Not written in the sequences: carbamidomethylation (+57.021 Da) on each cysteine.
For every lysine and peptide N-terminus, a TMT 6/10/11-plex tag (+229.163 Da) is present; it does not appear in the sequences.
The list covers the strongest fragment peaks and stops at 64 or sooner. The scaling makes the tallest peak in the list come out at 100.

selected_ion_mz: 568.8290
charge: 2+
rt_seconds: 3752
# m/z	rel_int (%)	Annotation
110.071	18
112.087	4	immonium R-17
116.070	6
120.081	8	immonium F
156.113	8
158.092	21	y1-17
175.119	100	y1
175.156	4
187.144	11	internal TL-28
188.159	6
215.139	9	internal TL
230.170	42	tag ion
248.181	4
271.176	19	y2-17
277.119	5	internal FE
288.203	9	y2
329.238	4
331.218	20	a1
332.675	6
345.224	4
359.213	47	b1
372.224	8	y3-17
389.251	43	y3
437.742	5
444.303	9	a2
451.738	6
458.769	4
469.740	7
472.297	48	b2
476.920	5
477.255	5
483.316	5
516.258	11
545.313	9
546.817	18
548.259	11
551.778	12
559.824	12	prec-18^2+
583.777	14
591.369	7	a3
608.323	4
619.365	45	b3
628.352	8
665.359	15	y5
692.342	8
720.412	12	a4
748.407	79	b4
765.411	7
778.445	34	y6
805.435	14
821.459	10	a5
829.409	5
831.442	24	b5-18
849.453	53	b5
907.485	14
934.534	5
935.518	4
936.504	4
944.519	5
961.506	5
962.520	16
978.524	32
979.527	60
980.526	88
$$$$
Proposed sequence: EIFETLR
Est. probability: 99%
Modifications: only the fixed ones; Formula: C49[13C]4H86N11[15N]O15; Calculated mass: 1135.6440 Da; Precursor error: -0.5 ppm; Matched intensity: 61%; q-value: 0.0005; From protein: Protein PBDC1 (Pbdc1, Q9D0B6); Residues: 77-83; Measured neutral mass: 1135.643 Da; Residues whose order the peaks leave open: none

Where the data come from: Organisms in this study: Homo sapiens and Mus musculus. Sample details: method: TMT isobaric labelling, high pH reversed-phase fractionation, nanoLC-MS/MS DDA; fraction: fraction 11. Digestion of the proteins employed trypsin. Fragmented using HCD.